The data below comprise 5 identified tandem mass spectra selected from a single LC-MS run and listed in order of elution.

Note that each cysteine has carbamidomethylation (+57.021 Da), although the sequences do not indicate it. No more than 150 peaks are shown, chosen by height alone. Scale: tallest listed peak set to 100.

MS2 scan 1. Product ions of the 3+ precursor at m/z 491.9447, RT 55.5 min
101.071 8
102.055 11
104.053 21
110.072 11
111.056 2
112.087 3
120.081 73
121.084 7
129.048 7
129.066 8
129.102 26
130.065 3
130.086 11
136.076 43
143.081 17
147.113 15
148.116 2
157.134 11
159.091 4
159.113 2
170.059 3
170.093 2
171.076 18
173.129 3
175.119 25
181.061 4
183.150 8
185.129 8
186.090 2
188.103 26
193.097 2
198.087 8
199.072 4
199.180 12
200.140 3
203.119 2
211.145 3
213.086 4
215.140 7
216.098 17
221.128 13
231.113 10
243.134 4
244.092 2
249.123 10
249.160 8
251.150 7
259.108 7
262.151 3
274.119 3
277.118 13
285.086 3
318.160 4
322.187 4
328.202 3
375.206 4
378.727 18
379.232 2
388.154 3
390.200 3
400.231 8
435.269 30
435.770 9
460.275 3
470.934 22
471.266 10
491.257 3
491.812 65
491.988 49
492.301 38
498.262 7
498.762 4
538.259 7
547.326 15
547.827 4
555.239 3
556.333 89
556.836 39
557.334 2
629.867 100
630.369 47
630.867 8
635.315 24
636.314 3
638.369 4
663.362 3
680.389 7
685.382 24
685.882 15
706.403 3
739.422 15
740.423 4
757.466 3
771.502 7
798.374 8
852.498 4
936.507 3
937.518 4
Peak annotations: 101.07 immonium Q, 102.06 immonium E, 112.09 immonium R-NH3, 120.08 immonium F, 121.08 immonium F iso1, 175.12 y(1), 188.10 a(2), 198.09 b(2)-H2O, 199.07 b(2)-NH3, 215.14 int. IT, 216.10 b(2), 221.13 int. TF-CO, 231.11 int. TF-H2O, 243.13 int. EL, 249.12 int. TF, 259.11 int. FE-H2O, 277.12 int. FE, 328.20 y(5)++, 378.73 y(6)++, 379.23 y(6)++ iso1, 390.20 int. FEL, 400.23 y(3), 435.27 y(7)++, 435.77 y(7)++ iso1, 547.33 y(9)-H2O++, 547.83 y(9)-H2O++ iso1, 556.33 y(4), 557.33 y(4) iso1, 629.87 y(10)++, 630.37 y(10)++ iso1, 630.87 y(10)++ iso2, 638.37 y(5)-NH3, 680.39 y(11)++, 739.42 y(6)-NH3, 740.42 y(6)-NH3 iso1, 852.50 y(7)-NH3
Ranking:
#1 NTFELITVRPQR - 99%
PTMs: none | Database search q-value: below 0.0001

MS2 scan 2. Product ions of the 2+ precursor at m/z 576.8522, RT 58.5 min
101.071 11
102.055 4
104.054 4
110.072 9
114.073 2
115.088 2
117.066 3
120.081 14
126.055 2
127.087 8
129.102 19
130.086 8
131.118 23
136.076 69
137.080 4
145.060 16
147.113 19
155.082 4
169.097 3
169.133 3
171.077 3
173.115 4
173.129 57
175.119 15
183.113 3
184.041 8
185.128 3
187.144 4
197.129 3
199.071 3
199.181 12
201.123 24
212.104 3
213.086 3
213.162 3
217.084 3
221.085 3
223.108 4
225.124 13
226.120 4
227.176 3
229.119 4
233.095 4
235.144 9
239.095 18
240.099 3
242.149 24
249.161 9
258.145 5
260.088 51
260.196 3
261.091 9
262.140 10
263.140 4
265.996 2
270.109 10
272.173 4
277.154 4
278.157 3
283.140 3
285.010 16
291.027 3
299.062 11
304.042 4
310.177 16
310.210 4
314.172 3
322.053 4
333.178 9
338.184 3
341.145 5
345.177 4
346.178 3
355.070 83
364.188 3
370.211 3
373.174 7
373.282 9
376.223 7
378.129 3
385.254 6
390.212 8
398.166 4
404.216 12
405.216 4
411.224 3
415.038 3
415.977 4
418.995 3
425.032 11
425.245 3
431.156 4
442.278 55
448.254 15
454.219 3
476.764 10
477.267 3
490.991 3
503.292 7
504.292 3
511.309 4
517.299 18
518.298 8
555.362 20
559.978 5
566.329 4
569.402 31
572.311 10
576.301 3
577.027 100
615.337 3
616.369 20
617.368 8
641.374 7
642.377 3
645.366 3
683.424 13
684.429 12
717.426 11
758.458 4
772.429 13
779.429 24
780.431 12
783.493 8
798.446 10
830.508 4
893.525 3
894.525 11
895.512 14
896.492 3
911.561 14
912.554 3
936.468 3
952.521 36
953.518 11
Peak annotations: 101.07 immonium Q, 129.10 y(1)-H2O, 130.09 y(1)-NH3, 147.11 y(1), 225.12 b(2)-NH3, 242.15 b(2), 260.20 y(2), 370.21 b(3), 373.28 y(3), 511.31 y(9)-H2O++, 569.40 y(5), 783.49 y(7), 893.53 b(8), 894.53 y(8)-NH3, 911.56 y(8)
Ranking:
#1 LQQVDPVLLK - 90%
PTMs: none | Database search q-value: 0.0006
Apparently also in the isolation window: SGDLYVLAADK, 2+, precursor 576.30. Ions: 145.06 b(2), 260.09 b(3), 262.14 y(2), 333.18 y(3), 373.17 b(4), 404.22 y(4), 517.30 y(5), 616.37 y(6), 779.43 y(7)

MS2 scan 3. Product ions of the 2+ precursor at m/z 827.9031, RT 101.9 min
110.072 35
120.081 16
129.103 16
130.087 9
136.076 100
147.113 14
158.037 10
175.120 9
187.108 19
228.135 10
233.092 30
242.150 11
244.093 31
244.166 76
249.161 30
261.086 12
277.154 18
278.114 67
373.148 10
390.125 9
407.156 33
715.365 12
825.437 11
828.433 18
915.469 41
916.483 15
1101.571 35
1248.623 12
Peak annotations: 120.08 immonium F, 129.10 y(1)-H2O, 130.09 y(1)-NH3, 136.08 immonium Y, 147.11 y(1), 187.11 int. SV, 228.14 int. LN, 244.09 int. NE, 244.17 y(2), 261.09 b(2)-NH3, 278.11 b(2), 390.13 b(3)-NH3, 407.16 b(3), 715.37 y(6), 915.47 y(8), 1101.57 y(10)
Ranking:
#1 YNEFSVSLLNEDPK - 99%
PTMs: none | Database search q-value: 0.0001

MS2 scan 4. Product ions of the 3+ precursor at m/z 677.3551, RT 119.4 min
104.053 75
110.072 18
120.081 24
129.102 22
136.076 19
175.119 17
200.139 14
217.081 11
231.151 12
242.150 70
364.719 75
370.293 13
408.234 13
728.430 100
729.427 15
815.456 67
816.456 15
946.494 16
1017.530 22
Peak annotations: 104.05 immonium M, 129.10 y(1)-H2O, 200.14 y(2)-H2O, 217.08 int. SE, 242.15 b(3), 364.72 y(8)++, 408.23 y(9)++, 728.43 y(8), 729.43 y(8) iso1, 815.46 y(9), 816.46 y(9) iso1, 946.49 y(10), 1017.53 y(11)
Ranking:
#1 GAILSEEELAAMSPTAAAVAK - 90%
PTMs: none | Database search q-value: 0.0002

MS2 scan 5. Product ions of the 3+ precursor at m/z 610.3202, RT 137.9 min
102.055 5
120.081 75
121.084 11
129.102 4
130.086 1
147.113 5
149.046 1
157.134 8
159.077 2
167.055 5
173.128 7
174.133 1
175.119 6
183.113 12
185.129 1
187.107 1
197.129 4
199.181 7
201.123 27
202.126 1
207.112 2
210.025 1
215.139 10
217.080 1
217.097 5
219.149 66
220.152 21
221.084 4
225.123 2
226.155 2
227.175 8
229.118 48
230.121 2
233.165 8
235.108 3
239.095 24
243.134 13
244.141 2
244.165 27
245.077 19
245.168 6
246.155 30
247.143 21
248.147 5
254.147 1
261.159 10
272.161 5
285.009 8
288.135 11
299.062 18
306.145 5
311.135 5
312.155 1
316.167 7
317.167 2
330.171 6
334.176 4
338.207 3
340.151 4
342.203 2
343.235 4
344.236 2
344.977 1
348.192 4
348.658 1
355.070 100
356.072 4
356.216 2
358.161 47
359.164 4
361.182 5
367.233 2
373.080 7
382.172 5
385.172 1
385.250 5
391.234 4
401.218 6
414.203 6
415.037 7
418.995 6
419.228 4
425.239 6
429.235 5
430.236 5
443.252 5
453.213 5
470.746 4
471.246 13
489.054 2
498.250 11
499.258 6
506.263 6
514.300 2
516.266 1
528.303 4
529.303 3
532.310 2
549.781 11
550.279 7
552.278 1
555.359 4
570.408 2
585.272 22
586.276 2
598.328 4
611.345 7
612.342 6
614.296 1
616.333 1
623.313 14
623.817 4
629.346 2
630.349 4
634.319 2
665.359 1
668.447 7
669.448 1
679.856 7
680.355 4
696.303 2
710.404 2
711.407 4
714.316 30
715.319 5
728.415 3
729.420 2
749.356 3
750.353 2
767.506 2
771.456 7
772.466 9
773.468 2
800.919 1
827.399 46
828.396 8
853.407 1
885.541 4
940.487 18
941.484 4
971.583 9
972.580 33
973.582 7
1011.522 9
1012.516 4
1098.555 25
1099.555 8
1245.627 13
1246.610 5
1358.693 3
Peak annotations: 102.06 immonium E, 175.12 y(1), 201.12 a(2), 202.13 a(2) iso1, 229.12 b(2), 230.12 b(2) iso1, 261.16 y(4)-NH3++, 342.20 b(3), 391.23 y(6)++, 443.25 a(4), 471.25 b(4), 549.78 y(9)-H2O++, 550.28 y(9)-H2O++ iso1, 623.31 y(10)++, 623.82 y(10)++ iso1, 679.86 y(11)++, 680.36 y(11)++ iso1, 800.92 y(13)++, 1098.56 y(9)-H2O, 1099.56 y(9)-H2O iso1, 1245.63 y(10), 1358.69 y(11)
Ranking:
#1 DLLELETSM[+15.9949]KDLHIR - 90%
PTMs: oxidation on M9 | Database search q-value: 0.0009
Apparently also in the isolation window: FVSISDLLVPK, 2+, precursor 609.36. Ions: 147.11 y(1), 244.17 y(2), 247.14 b(2), 334.18 b(3), 343.24 y(3), 771.46 y(7), 971.58 y(9)

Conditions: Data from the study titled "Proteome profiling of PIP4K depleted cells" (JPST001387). Source species: Homo sapiens. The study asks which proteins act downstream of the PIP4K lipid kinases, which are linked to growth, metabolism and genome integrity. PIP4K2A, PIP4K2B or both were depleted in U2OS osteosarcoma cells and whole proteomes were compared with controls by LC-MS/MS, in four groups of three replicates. Peptides were generated by digestion with trypsin. Note that the instrument was Q Exactive.